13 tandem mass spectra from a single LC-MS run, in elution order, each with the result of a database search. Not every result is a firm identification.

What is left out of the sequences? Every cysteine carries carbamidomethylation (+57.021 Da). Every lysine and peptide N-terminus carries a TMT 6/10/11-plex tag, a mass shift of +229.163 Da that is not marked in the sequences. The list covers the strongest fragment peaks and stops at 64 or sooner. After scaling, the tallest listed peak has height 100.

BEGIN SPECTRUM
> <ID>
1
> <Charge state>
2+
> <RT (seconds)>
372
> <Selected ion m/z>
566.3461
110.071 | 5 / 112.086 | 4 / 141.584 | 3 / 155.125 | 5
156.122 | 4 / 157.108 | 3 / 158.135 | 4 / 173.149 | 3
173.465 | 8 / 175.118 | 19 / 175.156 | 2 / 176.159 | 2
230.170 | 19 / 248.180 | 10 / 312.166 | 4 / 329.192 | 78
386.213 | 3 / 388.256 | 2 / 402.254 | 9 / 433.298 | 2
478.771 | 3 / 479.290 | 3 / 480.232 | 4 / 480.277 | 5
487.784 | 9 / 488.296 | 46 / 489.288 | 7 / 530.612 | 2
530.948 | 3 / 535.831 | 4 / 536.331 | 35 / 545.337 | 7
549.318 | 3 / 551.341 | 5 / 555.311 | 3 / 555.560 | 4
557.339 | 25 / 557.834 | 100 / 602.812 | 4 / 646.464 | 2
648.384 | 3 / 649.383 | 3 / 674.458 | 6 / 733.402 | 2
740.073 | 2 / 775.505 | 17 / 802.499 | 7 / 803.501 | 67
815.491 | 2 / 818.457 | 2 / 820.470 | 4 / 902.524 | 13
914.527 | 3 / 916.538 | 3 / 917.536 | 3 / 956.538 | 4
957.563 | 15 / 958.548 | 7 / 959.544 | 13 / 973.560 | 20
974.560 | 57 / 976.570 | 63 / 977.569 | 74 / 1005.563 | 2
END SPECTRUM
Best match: no reliable match

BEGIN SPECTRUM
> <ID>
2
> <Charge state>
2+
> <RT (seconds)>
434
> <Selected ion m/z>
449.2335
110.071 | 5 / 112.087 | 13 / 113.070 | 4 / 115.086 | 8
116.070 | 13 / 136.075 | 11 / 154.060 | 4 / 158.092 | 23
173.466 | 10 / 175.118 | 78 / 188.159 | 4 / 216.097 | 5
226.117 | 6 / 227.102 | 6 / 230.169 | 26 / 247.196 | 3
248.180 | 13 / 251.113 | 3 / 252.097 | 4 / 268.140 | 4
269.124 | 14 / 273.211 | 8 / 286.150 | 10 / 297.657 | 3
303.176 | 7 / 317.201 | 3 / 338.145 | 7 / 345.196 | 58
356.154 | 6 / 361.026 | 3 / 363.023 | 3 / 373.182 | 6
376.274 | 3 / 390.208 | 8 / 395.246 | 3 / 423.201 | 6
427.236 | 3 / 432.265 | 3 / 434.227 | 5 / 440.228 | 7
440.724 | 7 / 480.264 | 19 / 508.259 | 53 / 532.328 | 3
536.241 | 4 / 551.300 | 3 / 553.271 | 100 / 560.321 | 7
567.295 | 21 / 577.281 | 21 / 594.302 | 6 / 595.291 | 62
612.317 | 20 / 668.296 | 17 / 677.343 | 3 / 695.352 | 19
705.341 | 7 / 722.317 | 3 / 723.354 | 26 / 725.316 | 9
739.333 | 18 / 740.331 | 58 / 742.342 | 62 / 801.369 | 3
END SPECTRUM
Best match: no reliable match

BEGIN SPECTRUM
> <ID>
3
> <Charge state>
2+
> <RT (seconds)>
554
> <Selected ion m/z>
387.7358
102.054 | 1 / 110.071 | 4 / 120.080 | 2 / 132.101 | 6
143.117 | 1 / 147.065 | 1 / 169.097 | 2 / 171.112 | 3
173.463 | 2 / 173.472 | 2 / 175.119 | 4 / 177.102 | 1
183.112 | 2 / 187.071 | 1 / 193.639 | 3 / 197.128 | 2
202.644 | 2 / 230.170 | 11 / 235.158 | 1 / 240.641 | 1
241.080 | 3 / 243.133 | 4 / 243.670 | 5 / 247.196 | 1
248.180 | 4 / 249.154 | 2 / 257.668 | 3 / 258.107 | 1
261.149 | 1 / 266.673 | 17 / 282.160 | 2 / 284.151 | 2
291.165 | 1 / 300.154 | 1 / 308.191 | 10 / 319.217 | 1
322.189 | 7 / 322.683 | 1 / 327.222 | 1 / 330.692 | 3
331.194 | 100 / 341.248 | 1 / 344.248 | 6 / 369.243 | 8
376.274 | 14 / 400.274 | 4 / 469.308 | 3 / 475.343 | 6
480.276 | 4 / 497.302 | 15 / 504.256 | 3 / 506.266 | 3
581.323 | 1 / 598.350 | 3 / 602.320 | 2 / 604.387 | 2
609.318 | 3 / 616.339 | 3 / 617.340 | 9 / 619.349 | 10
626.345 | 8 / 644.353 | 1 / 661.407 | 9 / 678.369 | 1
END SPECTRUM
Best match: no peptide assigned

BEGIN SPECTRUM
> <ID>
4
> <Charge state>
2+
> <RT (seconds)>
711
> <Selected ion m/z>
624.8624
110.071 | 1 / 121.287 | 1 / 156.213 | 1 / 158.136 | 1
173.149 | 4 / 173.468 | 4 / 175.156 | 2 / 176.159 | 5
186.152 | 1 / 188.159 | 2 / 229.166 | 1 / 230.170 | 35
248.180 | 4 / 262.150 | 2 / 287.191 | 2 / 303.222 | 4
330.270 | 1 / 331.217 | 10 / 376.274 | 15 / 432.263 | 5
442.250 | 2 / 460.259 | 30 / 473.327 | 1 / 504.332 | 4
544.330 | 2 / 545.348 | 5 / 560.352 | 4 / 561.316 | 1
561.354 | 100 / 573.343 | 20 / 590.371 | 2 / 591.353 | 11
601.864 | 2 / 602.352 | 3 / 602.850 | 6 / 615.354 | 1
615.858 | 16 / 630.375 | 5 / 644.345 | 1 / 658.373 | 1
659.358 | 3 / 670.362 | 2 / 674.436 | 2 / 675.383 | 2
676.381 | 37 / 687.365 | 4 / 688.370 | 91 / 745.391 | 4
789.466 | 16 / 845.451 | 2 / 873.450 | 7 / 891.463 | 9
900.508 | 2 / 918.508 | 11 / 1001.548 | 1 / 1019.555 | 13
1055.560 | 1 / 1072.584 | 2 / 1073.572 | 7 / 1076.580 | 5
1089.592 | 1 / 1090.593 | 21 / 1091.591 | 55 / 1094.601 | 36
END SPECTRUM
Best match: TEDGQLK 0.30; alternatively TEDGLQK 0.05; alternatively none of these 0.65
These differ by one swap of neighbours.
Fragment annotation for the first candidate:
ion	m/z
cleaved tag	230.170
a(1)	303.222
b(1)	331.217
y(1)	376.274
a(2)	432.263
b(2)-H2O	442.250
b(2)	460.259
p-H2O^2	615.858
y(4)	674.436
y(5)	789.466
a(6)	845.451
b(6)	873.450
y(6)	918.508

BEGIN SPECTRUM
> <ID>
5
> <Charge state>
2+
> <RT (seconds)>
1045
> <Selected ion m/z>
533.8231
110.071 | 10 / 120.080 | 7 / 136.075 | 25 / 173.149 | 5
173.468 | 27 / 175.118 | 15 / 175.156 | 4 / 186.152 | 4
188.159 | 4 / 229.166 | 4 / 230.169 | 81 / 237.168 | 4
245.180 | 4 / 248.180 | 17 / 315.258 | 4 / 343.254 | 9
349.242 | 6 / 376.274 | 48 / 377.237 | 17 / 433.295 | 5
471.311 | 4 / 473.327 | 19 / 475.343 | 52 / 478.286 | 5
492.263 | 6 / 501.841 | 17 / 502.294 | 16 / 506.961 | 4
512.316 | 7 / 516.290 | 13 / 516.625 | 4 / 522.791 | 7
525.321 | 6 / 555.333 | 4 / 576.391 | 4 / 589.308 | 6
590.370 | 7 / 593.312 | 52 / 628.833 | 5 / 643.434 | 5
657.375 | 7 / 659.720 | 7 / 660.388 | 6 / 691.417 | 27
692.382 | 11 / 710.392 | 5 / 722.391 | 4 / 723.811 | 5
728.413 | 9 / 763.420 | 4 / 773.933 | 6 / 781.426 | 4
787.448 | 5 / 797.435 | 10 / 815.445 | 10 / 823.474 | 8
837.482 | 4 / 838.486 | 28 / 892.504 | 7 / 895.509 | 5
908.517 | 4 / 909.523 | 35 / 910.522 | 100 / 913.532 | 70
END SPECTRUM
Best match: unassigned

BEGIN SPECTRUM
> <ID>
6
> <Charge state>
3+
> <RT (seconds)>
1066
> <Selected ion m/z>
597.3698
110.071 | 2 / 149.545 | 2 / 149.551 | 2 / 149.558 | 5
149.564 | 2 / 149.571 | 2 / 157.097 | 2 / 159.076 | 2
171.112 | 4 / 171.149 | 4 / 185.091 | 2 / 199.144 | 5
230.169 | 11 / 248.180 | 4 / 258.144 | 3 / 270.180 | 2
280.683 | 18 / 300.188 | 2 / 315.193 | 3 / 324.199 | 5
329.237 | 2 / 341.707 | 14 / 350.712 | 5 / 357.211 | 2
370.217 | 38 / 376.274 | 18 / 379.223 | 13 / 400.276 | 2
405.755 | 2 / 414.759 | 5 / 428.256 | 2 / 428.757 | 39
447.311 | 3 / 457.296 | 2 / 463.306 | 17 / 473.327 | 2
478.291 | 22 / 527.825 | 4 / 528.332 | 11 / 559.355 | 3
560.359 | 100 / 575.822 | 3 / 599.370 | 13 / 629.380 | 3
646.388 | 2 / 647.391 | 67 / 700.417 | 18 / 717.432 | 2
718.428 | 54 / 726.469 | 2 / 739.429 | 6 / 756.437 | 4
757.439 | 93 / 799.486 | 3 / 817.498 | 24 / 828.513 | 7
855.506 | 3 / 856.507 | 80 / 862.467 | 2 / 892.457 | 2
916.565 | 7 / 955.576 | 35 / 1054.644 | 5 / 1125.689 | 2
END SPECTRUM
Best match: none found

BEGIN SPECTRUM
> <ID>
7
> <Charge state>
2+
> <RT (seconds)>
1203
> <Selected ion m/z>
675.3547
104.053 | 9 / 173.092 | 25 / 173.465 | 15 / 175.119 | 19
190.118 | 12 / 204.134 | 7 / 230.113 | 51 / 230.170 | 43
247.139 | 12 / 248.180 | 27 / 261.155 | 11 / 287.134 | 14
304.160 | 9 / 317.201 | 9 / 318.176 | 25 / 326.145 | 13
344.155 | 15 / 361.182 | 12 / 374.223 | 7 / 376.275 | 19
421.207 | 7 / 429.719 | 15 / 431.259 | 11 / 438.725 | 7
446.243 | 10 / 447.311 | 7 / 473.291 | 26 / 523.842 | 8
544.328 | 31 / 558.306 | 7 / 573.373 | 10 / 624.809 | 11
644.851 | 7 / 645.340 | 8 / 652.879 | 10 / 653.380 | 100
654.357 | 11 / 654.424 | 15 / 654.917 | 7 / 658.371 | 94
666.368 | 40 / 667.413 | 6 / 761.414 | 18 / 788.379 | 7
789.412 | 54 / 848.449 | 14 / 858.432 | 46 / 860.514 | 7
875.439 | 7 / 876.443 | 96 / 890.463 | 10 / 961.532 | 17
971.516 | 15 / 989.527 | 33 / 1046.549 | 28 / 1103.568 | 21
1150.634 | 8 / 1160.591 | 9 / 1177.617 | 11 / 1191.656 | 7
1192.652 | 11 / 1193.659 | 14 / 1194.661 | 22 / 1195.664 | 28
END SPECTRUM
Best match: AEIM(ox)AERER 0.40; alternatively none of these 0.60
Fragment annotation:
ion	m/z
immonium M	104.053
y(1)	175.119
cleaved tag	230.170
y(2)-NH3	287.134
y(2)	304.160
b(5)	761.414
b(6)	890.463
b(7)	1046.549

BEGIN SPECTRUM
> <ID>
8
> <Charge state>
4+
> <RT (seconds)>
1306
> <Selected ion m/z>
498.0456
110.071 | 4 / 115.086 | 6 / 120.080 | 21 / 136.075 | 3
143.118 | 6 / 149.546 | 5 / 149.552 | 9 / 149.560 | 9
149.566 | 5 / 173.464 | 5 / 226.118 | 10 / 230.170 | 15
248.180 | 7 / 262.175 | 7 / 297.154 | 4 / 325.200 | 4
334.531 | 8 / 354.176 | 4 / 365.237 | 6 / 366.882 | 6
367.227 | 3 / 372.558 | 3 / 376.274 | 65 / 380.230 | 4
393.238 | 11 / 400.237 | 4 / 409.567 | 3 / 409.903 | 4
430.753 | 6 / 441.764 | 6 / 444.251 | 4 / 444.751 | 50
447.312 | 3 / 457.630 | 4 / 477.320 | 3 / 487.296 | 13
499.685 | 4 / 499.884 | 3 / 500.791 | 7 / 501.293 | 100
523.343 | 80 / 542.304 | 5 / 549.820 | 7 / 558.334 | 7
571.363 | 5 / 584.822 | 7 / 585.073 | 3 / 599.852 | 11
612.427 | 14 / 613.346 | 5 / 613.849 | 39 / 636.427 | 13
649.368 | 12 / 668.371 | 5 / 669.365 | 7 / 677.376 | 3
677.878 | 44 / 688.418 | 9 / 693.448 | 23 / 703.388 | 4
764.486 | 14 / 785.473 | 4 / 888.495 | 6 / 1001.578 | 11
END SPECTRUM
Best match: none found

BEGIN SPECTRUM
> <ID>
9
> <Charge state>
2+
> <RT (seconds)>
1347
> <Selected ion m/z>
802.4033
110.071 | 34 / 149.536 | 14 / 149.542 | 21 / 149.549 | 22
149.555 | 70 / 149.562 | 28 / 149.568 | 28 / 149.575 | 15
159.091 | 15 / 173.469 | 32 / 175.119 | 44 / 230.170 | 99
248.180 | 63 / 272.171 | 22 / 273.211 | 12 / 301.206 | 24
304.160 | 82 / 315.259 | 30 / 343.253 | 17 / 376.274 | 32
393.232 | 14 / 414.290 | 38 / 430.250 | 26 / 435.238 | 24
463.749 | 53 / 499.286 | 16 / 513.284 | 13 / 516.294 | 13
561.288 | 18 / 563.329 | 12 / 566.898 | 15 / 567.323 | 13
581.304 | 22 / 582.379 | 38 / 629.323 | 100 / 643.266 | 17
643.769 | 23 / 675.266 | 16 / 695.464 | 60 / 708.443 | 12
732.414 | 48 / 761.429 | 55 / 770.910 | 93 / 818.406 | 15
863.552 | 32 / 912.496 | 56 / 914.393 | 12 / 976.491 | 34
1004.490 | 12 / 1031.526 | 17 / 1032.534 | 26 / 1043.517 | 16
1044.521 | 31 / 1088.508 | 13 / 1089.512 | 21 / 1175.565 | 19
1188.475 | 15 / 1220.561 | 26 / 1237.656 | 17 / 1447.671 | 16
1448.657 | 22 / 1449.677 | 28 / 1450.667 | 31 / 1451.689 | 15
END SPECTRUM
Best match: AEMPTEAEMLPR 0.75; alternatively none of these 0.25
Fragment annotation:
ion	m/z
y(1)	175.119
cleaved tag	230.170
y(2)	272.171
a(1)	273.211
b(1)	301.206
b(2)	430.250
y(4)	516.294
b(3)	561.288
y(9)	1043.517
b(8)	1088.508

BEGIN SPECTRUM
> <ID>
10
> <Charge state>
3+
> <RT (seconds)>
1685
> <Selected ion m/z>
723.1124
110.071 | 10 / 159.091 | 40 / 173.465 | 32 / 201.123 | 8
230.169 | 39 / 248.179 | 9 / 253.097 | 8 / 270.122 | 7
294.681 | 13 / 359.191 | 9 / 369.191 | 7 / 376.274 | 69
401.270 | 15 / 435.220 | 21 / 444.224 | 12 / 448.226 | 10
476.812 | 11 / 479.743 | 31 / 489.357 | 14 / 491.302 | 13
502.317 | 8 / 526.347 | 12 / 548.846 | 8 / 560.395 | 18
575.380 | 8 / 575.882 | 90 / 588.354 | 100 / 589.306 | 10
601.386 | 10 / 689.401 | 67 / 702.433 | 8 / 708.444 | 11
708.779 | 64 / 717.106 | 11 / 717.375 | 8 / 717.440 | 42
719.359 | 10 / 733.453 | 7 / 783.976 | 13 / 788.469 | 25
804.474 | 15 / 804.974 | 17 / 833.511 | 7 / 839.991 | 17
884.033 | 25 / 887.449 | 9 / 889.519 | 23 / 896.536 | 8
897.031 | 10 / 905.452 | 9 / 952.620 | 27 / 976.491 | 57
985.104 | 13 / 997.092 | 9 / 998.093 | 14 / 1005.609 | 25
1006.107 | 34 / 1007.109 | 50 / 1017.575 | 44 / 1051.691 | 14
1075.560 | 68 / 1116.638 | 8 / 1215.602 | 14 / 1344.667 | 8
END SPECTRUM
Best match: none found

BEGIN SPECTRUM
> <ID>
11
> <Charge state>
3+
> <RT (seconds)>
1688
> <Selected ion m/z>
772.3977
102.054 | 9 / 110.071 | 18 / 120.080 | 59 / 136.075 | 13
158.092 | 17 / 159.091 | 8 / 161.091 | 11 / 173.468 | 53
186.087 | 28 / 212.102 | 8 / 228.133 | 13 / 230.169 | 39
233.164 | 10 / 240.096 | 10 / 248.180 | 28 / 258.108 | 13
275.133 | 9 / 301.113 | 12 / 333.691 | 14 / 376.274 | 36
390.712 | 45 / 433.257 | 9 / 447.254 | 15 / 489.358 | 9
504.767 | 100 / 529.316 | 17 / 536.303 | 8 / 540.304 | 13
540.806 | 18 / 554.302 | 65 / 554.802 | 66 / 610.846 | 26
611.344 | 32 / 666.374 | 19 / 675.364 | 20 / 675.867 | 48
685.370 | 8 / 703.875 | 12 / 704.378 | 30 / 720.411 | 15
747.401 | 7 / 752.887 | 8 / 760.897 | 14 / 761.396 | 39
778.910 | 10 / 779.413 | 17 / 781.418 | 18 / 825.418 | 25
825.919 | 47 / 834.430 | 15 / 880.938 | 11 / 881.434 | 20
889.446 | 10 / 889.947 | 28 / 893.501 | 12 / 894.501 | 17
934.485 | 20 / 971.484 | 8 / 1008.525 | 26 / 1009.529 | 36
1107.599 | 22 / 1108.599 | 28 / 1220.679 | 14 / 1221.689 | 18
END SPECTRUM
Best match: none found

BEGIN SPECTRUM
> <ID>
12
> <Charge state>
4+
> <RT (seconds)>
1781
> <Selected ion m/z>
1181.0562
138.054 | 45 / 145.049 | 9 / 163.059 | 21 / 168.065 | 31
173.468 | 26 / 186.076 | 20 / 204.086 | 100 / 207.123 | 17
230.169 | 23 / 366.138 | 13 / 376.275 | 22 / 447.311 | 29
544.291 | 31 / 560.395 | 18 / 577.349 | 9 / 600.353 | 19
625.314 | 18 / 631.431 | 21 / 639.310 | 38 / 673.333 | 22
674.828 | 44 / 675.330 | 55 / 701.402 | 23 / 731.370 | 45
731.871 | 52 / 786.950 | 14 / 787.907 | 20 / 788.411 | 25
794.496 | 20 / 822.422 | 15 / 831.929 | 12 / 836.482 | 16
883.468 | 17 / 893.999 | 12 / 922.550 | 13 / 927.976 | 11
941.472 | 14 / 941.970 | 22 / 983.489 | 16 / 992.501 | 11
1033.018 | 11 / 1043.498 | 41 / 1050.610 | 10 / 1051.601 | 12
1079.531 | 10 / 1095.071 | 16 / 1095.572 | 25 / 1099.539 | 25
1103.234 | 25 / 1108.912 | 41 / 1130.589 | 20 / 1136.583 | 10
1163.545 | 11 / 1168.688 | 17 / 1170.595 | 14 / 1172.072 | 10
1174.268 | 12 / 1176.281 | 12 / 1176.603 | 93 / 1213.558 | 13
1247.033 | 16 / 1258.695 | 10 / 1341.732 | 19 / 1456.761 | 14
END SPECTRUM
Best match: unknown
Part of the spectrum fits: QADEPLCPHALLSGYTVDGSFQQYAIAK (3+, m/z 1179.94): y(1) 376.275, y(2) 447.311, b(3) 544.291, y(3) 560.395, y(4) 631.431, b(4) 673.333, y(5) 794.496, b(6) 883.468, y(6) 922.550, b(7) 1043.498, y(7) 1050.610, y(10) 1341.732, y(11) 1456.761

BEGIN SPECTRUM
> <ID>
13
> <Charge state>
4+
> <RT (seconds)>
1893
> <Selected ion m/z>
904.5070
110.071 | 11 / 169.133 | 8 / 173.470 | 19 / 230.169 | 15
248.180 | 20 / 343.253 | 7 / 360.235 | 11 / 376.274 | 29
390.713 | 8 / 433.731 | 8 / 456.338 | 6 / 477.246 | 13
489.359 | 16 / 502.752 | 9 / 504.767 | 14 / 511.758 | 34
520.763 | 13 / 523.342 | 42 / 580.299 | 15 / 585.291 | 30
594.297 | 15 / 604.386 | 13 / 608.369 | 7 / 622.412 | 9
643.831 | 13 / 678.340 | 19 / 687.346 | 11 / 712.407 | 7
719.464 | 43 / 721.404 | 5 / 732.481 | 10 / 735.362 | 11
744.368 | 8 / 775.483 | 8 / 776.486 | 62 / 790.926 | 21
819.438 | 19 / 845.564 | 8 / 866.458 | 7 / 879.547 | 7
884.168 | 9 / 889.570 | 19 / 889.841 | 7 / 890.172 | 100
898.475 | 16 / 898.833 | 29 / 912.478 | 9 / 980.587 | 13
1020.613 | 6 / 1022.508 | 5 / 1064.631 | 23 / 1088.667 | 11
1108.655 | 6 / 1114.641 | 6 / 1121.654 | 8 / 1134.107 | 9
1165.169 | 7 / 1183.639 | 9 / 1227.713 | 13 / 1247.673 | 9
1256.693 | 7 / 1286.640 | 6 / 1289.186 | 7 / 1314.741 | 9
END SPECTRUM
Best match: no peptide assigned

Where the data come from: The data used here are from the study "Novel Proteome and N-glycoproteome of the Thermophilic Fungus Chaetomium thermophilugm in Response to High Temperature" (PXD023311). Sampled organism(s): Thermochaetoides thermophila. The study asks how the thermophilic fungus Chaetomium thermophilum adapts to high temperature. Mycelia grown for 3 days at the minimum, optimum and maximum growth temperatures (30, 50 and 55 °C) were compared by TMT-labelled quantitative proteomics and HILIC-enriched N-glycoproteomics. Sample conditions: strain: CGMCC 3.17990; material: mycelium; medium: CCM medium; time: 3 days growth; temperature: 30, 50 and 55 °C mixed in one TMT set; fraction: 7. Digest: trypsin. MS instrument: Q Exactive Plus | fragmentation: HCD.